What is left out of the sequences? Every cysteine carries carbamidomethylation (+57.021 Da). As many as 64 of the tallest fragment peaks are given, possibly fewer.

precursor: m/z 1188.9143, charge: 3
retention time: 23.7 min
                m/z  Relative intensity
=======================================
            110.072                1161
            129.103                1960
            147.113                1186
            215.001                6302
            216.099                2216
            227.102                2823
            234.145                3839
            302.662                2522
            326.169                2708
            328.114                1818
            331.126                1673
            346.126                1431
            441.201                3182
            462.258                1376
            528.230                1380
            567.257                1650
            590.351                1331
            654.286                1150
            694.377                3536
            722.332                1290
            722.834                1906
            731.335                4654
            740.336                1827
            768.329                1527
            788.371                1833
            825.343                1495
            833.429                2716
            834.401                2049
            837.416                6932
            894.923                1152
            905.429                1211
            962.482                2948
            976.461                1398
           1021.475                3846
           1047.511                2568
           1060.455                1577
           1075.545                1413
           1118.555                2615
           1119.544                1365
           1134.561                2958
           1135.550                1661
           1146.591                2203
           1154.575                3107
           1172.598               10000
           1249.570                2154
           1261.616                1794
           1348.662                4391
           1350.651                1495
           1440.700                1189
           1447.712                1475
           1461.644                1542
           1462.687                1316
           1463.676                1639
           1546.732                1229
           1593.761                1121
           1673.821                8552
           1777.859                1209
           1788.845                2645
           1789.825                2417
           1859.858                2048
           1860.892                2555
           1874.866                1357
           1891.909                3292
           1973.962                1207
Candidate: SQDVHSNGPVLDETILADPEVSDAIENEKEVSK (99%)
Precursor error: +2.7 ppm
Explained intensity: 62%
Bonds covered: 24 of 32
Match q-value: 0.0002
Protein: glutamate synthase (ferredoxin) (LOC100827937, I1GRK9)
Protein positions: 1321-1353
Peak identities:
| m/z | ion |
|---|---|
| 110.072 | imm H |
| 129.103 | y1-18 |
| 147.113 | y1 |
| 216.099 | b2 |
| 227.102 | int. PE |
| 234.145 | y2 |
| 326.169 | int. PEV |
| 328.114 | int. DET-18 |
| 331.126 | b3 |
| 346.126 | int. DET |
| 441.201 | int. DPEV |
| 462.258 | y4 |
| 528.230 | int. PEVSD |
| 567.257 | b5 |
| 590.351 | y5 |
| 654.286 | b6 |
| 731.335 | b14-18^2 |
| 740.336 | b14^2 |
| 768.329 | b7 |
| 788.371 | b15-17^2 |
| 825.343 | b8 |
| 833.429 | y7 |
| 837.416 | y15^2 |
| 894.923 | y16^2 |
| 962.482 | y8 |
| 1021.475 | b10 |
| 1075.545 | y9 |
| 1134.561 | b11 |
| 1146.591 | y10 |
| 1249.570 | b12 |
| 1261.616 | y11 |
| 1348.662 | y12 |
| 1447.712 | y13 |
| 1461.644 | b14-18 |
| 1673.821 | y15 |
| 1788.845 | y16 |
| 1859.858 | y17 |
| 1874.866 | b18-17 |
| 1891.909 | b18 |

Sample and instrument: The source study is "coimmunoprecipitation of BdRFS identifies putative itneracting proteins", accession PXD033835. Origin (species): Brachypodium distachyon. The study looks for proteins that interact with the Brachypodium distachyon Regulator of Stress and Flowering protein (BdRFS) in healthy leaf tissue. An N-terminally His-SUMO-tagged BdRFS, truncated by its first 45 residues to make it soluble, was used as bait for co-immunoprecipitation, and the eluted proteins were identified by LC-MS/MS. The sample: material: leaf; health: healthy; extract: co-immunoprecipitation eluate, in-gel trypsin digest. Digested with trypsin. Mass spectrometer Q Exactive HF, fragmentation HCD.